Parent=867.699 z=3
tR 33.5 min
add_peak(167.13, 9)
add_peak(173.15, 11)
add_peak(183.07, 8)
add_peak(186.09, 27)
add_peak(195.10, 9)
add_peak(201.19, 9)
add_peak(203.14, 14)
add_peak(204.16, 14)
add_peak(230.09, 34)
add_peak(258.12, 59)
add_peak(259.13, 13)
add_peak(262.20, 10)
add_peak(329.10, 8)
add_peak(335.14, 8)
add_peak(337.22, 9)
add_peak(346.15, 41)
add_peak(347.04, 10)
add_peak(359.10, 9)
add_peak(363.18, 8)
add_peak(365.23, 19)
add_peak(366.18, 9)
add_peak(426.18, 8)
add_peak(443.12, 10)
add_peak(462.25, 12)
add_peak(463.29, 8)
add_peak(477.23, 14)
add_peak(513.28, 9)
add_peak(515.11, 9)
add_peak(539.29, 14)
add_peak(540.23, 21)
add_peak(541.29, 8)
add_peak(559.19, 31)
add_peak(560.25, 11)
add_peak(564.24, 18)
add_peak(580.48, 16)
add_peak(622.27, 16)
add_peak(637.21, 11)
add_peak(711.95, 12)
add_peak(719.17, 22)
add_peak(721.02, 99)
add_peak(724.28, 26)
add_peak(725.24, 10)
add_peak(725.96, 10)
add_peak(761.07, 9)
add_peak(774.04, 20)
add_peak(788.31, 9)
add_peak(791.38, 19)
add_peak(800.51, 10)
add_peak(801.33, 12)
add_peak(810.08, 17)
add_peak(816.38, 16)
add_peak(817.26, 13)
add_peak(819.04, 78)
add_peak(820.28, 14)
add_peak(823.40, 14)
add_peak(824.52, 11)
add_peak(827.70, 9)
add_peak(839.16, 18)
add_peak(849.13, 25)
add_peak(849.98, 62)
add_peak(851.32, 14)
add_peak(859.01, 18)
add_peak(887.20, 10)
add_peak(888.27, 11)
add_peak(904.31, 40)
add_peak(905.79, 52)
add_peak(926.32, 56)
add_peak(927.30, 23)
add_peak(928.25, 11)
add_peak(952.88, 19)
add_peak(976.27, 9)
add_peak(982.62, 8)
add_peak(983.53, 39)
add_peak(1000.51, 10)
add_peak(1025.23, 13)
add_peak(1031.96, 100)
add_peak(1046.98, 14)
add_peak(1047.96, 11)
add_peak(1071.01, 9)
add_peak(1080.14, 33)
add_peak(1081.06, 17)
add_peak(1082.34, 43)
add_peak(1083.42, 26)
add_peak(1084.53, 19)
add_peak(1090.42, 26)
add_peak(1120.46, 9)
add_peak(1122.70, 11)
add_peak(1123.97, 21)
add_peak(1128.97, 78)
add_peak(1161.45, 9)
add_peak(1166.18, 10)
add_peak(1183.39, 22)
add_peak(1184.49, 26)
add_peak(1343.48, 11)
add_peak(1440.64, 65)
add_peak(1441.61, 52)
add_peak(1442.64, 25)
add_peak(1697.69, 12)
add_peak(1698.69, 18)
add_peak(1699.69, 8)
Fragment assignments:
262.20	y2
363.18	y3
477.23	y5
564.24	y6
724.28	y7
839.16	y8
926.32	y9
513.28	y10^2
1082.34	y11
1183.39	y12
1343.48	y13
1440.64	y14
721.02	y14^2
1697.69	y16
905.79	y17^2
1080.14	y21^2
1128.97	y22^2
186.09	b2
346.15	b3
443.12	b4
540.23	b5
637.21	b6
791.38	b8
904.31	b9
711.95	y14-H2O^2
329.10	b3-NH3
426.18	b4-NH3
1161.45	b11 or b23-H2O^2
541.29	b5+i
725.24	y7+i
927.30	y9+i
1083.42	y11+i
1441.61	y14+i
Top candidate: GQC(cam)PPPPGLPC(cam)PC(cam)TGVSDC(cam)SGGTDK
Chance of being right: 0.99
Modified residues: carbamidomethylation on C3, carbamidomethylation on C11, carbamidomethylation on C13 and carbamidomethylation on C19 | Chemical formula: C104H165N31O39S4 | Calculated monoisotopic mass: 2600.0764 Da | Backbone bonds with an ion: 19 of 24 | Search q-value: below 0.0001 | Organism: Homo sapiens | Precursor neutral mass: 2600.075 Da | Order not shown by the fragments: G1-Q2, P7-G8, P10-C11, D24-K25

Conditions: Species in the dataset: Homo sapiens and Human coronavirus OC43. Recorded for this sample: strain: HEK293; material: cells. The protease used was trypsin. Spectra were recorded on Orbitrap Fusion Lumos using HCD fragmentation. Expect fragment mass errors of up to 0.5 m/z.